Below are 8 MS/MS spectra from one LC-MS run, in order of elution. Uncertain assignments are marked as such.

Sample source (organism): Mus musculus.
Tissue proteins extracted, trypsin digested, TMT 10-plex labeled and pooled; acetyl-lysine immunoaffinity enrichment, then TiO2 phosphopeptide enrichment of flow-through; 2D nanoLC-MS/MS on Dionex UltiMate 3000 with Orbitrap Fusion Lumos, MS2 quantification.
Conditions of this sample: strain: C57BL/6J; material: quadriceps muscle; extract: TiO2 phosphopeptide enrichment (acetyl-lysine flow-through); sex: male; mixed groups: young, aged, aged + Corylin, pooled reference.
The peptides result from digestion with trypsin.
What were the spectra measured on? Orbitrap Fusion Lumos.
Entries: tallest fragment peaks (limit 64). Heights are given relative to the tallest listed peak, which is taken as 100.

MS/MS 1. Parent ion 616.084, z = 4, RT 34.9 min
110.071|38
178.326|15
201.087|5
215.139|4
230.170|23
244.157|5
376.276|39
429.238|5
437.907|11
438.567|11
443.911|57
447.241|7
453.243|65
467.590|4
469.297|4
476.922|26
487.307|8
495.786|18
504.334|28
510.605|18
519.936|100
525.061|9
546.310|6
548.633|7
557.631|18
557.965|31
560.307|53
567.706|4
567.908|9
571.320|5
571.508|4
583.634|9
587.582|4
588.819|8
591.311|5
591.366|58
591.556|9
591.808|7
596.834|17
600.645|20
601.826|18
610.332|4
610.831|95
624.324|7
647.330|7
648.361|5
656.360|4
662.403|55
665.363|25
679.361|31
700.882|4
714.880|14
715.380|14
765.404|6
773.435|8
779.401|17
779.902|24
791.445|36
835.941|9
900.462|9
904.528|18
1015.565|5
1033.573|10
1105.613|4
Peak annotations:
| m/z | ion |
|---|---|
| 519.936 | b9+++ |
| 610.831 | b6++ |
| 453.243 | b7+++ |
| 591.366 | y3 |
| 662.403 | y4 |
| 560.307 | b5++ |
| 376.276 | y1 |
| 110.071 | Imm-H |
| 791.445 | y5 |
| 679.361 | b7++ |
| 557.965 | b10+++ isotope |
| 504.334 | y2 |
| 476.922 | b8+++ |
| 779.902 | b9++ isotope |
| 230.170 | intact tag |
| 600.645 | b11+++ |
| 601.826 | b6-H2O++ |
| 904.528 | y6 |
| 495.786 | b4++ |
| 557.631 | b10+++ |
| 779.401 | b9++ |
| 715.380 | b8++ isotope |
| 714.880 | b8++ |
| 1033.573 | y7 |
| 900.462 | b11++ |
| 835.941 | b10++ |
| 487.307 | y2-NH3 |
| 773.435 | y5-H2O |
| 624.324 | b12+++ |
| 201.087 | internal AE |
| 1015.565 | y7-H2O |
| 244.157 | y2-NH3++ |
Sequences that fit:
1) (+229.16)-Q(-17.03)K(+229.16)YEETHAELEASQK(+229.16) - moderate

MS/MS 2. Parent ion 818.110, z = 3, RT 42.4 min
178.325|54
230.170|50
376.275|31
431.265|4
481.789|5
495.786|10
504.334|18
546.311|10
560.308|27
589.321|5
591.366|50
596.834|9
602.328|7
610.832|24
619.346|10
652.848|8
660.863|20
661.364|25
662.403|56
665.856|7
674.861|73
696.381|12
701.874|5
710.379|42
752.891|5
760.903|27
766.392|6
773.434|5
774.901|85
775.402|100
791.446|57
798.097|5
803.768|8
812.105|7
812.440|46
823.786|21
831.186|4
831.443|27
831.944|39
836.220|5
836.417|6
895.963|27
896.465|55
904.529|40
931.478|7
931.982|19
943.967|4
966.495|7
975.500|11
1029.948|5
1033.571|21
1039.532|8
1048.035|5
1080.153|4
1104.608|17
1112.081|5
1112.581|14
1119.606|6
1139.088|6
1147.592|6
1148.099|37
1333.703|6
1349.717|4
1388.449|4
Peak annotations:
| m/z | ion |
|---|---|
| 775.402 | b9++ isotope |
| 774.901 | b9++ |
| 674.861 | b7++ |
| 791.446 | y5 |
| 662.403 | y4 |
| 896.465 | b11++ isotope |
| 230.170 | intact tag |
| 591.366 | y3 |
| 812.440 | p-NH3+++ |
| 710.379 | b8++ |
| 904.529 | y6 |
| 831.944 | b10++ isotope |
| 376.275 | y1 |
| 560.308 | b5++ |
| 831.443 | b10++ |
| 895.963 | b11++ |
| 610.832 | b6++ |
| 1033.571 | y7 |
| 504.334 | y2 |
| 1104.608 | y8 |
| 495.786 | b4++ |
| 812.105 | p-H2O+++ |
| 665.856 | b7-H2O++ |
| 931.478 | b12++ |
| 1333.703 | y10 |
| 766.392 | b9-NH3++ |
| 1119.606 | b5 |
| 773.434 | y5-H2O |
| 431.265 | b3++ |
Sequences that fit:
1) (+229.16)-Q(-17.03)K(+229.16)YEETQAELEASQK(+229.16) - moderate

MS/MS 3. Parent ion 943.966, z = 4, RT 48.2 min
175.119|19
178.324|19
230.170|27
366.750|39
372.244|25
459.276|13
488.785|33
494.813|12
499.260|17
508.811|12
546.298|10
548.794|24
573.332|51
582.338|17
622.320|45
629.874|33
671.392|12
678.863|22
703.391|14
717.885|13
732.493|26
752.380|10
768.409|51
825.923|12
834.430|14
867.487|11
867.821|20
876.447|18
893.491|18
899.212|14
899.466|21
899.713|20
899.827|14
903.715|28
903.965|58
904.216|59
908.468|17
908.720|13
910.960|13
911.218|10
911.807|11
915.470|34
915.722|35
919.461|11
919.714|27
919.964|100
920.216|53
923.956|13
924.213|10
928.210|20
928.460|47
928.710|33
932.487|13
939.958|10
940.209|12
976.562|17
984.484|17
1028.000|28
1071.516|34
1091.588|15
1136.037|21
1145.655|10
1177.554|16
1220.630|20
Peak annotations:
| m/z | ion |
|---|---|
| 768.409 | y11++ |
| 573.332 | b7-H3PO4++ |
| 622.320 | b7++ |
| 366.750 | y4++ |
| 488.785 | y6++ |
| 629.874 | b8-H3PO4++ |
| 230.170 | intact tag |
| 732.493 | y4 |
| 372.244 | b3-H2O++ |
| 548.794 | b6-H2O++ |
| 678.863 | b8++ |
| 1220.630 | y8 |
| 175.119 | y1 |
| 976.562 | y6 |
| 499.260 | b5-H2O++ |
| 1091.588 | y7 |
| 703.391 | b9-H3PO4++ |
| 459.276 | b5-H3PO4++ |
| 717.885 | y10++ |
| 910.960 | y14-NH3++ |
| 508.811 | b6-H3PO4++ |
| 546.298 | y7++ |
| 752.380 | b9++ |
| 1145.655 | b7-H3PO4 |
Sequences that fit:
1) (+229.16)-K(+229.16)SSS(+79.97)SVQ(+0.98)LM(+15.99)ESSESTNTTIEDEDTK(+229.16)VR - weak
2) (+229.16)-K(+229.16)SSS(+79.97)SVQLM(+15.99)ESSESTN(+0.98)TTIEDEDTK(+229.16)VR - very weak
From protein: Isoform Alpha KAP of Calcium/calmodulin-dependent protein kinase type II subunit alpha (Camk2a, P11798-2)

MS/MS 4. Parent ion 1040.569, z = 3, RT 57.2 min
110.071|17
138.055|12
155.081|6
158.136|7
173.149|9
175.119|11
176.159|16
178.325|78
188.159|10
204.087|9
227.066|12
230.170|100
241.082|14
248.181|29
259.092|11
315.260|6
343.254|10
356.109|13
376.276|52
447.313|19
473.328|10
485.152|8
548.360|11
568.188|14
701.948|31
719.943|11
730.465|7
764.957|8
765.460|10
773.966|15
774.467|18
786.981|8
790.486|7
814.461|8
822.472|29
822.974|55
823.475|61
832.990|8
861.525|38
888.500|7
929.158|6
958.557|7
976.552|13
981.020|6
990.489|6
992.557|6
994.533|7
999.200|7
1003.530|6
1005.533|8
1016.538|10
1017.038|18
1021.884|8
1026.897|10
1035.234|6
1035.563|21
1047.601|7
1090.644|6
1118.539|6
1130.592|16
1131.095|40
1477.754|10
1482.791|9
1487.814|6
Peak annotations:
| m/z | ion |
|---|---|
| 230.170 | intact tag |
| 823.475 | b10++ 2nd isotope |
| 822.974 | b10++ isotope |
| 376.276 | y1 |
| 861.525 | y6 |
| 822.472 | b10++ |
| 447.313 | y2 |
| 976.552 | y7 |
| 548.360 | y3 |
| 765.460 | b9++ isotope |
| 343.254 | b1 |
| 764.957 | b9++ |
| 790.486 | y5 |
| 315.260 | a1 |
Sequences that fit:
1) (+229.16)-IK(+229.16)ELTERAEDEEEIN(+0.98)AELTAK(+229.16) - weak

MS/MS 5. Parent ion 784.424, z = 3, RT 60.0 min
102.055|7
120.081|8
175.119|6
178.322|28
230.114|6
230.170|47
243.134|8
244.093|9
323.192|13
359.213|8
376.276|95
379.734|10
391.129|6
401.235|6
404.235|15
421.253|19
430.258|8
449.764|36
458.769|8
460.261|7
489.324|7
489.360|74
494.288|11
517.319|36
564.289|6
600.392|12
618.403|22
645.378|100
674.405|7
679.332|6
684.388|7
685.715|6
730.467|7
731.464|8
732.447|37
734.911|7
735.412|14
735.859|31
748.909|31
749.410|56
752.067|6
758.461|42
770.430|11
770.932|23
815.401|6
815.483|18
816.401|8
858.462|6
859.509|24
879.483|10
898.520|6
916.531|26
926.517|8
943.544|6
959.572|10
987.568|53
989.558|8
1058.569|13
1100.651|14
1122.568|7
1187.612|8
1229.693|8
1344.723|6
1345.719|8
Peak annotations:
| m/z | ion |
|---|---|
| 645.378 | b4 |
| 376.276 | y1 |
| 489.360 | y2 |
| 987.568 | b8 |
| 230.170 | intact tag |
| 758.461 | b5 |
| 732.447 | y4 |
| 517.319 | b3 |
| 916.531 | b7 |
| 859.509 | b6 |
| 618.403 | y3 |
| 815.483 | y5-CH4SO |
| 404.235 | b2 |
| 1100.651 | b9 |
| 1058.569 | y7-CH4SO |
| 600.392 | y3-H2O |
| 879.483 | y5 |
| 959.572 | a8 |
| 244.093 | internal DQ |
| 1187.612 | y8-CH4SO |
| 243.134 | internal LE |
| 1229.693 | b10 |
| 1345.719 | b11 isotope |
| 102.055 | Imm-E |
| 1122.568 | y7 |
| 730.467 | a5 |
| 489.324 | a3 |
| 230.114 | internal TGA |
| 1344.723 | b11 |
| 898.520 | b7-H2O |
| 391.129 | internal DQM(+15.99) |
| 943.544 | y6-CH4SO |
Sequences that fit:
1) (+229.16)-SSIQITGALEDQM(+15.99)NQ(+0.98)LK(+229.16) - strong
From protein: Alpha-actinin-2 (Actn2, Q9JI91)

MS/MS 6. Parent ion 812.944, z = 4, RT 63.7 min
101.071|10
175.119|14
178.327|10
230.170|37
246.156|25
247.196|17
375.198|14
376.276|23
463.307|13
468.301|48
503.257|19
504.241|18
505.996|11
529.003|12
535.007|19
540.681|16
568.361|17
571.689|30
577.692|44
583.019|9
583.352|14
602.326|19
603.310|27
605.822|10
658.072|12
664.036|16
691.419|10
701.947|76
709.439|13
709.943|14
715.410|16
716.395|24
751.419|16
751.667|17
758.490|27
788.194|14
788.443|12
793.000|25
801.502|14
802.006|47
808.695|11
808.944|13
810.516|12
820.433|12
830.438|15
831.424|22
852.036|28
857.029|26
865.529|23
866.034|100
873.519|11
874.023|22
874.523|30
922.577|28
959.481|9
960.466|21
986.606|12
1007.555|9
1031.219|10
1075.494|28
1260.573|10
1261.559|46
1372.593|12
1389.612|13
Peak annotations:
| m/z | ion |
|---|---|
| 866.034 | b9++ |
| 701.947 | b6++ |
| 468.301 | b6+++ |
| 802.006 | b8++ |
| 577.692 | b9+++ |
| 230.170 | intact tag |
| 922.577 | b10++ |
| 758.490 | b7++ |
| 857.029 | b9-H2O++ |
| 246.156 | y2 |
| 793.000 | b8-H2O++ |
| 503.257 | y4 |
| 602.326 | y5 |
| 535.007 | b8+++ |
| 715.410 | y6 |
| 830.438 | y7 |
| 175.119 | y1 |
| 375.198 | y3 |
| 658.072 | b11+++ |
| 986.606 | b11++ |
| 505.996 | b7+++ |
| 101.071 | Imm-Q |
| 959.481 | y8 |
Sequences that fit:
1) (+229.16)-K(+229.16)K(+229.16)LETDISQIQGEMEDIVQEAR picked at isotope +1 - moderate
2) (+229.16)-K(+229.16)K(+229.16)LETDISQIQGEMEDIVQ(+0.98)EAR - very weak
The extra dalton could be deamidation or an isotope peak.

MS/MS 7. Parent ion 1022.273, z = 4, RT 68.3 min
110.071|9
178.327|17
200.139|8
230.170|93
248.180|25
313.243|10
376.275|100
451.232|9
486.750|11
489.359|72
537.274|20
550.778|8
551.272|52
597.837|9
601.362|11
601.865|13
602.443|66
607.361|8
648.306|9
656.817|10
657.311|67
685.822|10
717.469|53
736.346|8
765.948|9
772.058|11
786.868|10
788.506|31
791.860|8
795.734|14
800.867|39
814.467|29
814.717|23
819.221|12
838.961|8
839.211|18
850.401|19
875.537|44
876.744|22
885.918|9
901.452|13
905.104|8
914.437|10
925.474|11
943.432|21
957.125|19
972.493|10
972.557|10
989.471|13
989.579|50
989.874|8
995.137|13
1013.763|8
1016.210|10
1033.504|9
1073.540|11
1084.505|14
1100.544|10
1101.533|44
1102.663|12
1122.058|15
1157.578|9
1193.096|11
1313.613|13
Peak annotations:
| m/z | ion |
|---|---|
| 376.275 | y1 |
| 230.170 | intact tag |
| 489.359 | y2 |
| 657.311 | b9++ |
| 602.443 | y3 |
| 717.469 | y4 |
| 551.272 | b7++ |
| 989.579 | y7 |
| 875.537 | y6 |
| 1101.533 | b7 |
| 788.506 | y5 |
| 876.744 | b19+++ |
| 957.125 | b21+++ |
| 1084.505 | b7-NH3 |
| 901.452 | b5 |
| 995.137 | b22+++ |
| 1313.613 | b9 |
| 1102.663 | y8 |
| 1073.540 | a7 |
| 486.750 | b6++ |
| 685.822 | b10++ |
| 972.493 | b6 |
| 914.437 | b20+++ |
| 972.557 | y7-NH3 |
| 451.232 | b5++ |
| 648.306 | b9-H2O++ |
| 791.860 | b12-H3PO4++ |
Sequences that fit:
1) (+229.16)-Q(+0.98)REEQAEPDGT(+79.97)EVADK(+229.16)AAYLQNLNSADLLK(+229.16) picked at isotope +1 - weak
2) (+229.16)-QREEQ(+0.98)AEPDGT(+79.97)EVADK(+229.16)AAYLQNLNSADLLK(+229.16) picked at isotope +1 - weak
From protein: Myosin-1 (Myh1, Q5SX40)

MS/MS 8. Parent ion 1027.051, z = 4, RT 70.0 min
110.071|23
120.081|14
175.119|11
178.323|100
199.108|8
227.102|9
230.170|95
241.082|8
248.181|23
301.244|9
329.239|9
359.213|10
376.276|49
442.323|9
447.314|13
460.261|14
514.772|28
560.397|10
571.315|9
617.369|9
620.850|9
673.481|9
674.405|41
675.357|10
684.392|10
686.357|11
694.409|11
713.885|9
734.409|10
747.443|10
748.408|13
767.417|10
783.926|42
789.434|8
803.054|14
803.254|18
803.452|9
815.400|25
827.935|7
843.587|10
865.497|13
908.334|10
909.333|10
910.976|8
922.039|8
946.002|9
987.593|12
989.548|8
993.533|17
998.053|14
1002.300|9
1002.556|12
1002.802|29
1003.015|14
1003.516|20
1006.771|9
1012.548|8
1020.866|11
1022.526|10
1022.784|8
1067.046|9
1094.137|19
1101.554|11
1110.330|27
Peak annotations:
| m/z | ion |
|---|---|
| 230.170 | intact tag |
| 376.276 | y1 |
| 674.405 | y5 |
| 1002.802 | p-H3PO4++++ 2nd isotope |
| 110.071 | Imm-H |
| 120.081 | Imm-F |
| 865.497 | y13-H3PO4++ |
| 1002.556 | p-H3PO4++++ isotope |
| 694.409 | b4 |
| 301.244 | a1 |
| 329.239 | b1 |
| 442.323 | b2 |
| 1002.300 | p-H3PO4++++ |
| 922.039 | y14-H3PO4++ |
| 989.548 | y8 |
| 1012.548 | b7 |
| 789.434 | y6 |
Sequences that fit:
1) (+229.16)-VIHDNFGIVEGLMTTVHAIT(+79.97)ATQK(+229.16)TVDGPSGK(+229.16) picked at isotope +1 - weak
2) (+229.16)-VIHDNFGIVEGLMTTVHAITAT(+79.97)QK(+229.16)TVDGPSGK(+229.16) picked at isotope +1 - very weak
The fragments leave the site open.